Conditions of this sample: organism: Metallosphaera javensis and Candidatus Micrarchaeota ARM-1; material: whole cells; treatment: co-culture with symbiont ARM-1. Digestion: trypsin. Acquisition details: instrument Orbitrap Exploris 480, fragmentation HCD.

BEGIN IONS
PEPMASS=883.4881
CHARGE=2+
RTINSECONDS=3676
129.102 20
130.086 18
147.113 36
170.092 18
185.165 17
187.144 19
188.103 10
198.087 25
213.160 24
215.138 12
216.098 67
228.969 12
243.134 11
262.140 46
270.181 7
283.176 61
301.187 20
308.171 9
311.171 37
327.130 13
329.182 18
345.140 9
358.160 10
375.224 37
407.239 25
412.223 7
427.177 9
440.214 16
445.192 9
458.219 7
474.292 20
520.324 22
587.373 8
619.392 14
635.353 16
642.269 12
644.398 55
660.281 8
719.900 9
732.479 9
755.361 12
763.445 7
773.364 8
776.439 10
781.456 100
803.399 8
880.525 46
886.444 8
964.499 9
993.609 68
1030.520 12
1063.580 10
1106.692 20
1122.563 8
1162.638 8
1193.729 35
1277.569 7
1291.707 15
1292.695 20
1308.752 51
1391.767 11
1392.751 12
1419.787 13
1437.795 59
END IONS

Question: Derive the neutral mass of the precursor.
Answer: Neutral mass: 1764.962 Da; formula: (m/z − 1.00728) × 2.

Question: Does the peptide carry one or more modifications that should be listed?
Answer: No.

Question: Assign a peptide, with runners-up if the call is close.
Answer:
* GGTIEDSILVHGLVLDK - 99%

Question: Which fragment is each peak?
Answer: 129.102 y1-H2O, 130.086 y1-NH3, 147.113 y1, 185.165 int. LV-CO, 187.144 int. TI-CO, 188.103 a3, 198.087 b3-H2O, 213.160 int. LV, 215.138 int. TI, 216.098 b3, 243.134 int. IE, 262.140 y2, 270.181 int. GLV, 301.187 a4, 308.171 int. HGL, 311.171 b4-H2O, 329.182 b4, 358.160 int. IED, 375.224 y3, 407.239 int. LVHG, 440.214 b5-H2O, 445.192 int. IEDS, 458.219 b5, 474.292 y4, 587.373 y5, 642.269 b7-H2O, 644.398 y6, 660.281 b7, 755.361 b8-H2O, 763.445 y7-H2O, 773.364 b8, 781.456 y7, 880.525 y8, 886.444 b9, 993.609 y9, 1106.692 y10, 1193.729 y11, 1292.695 b13, 1308.752 y12, 1419.787 y13-H2O, 1437.795 y13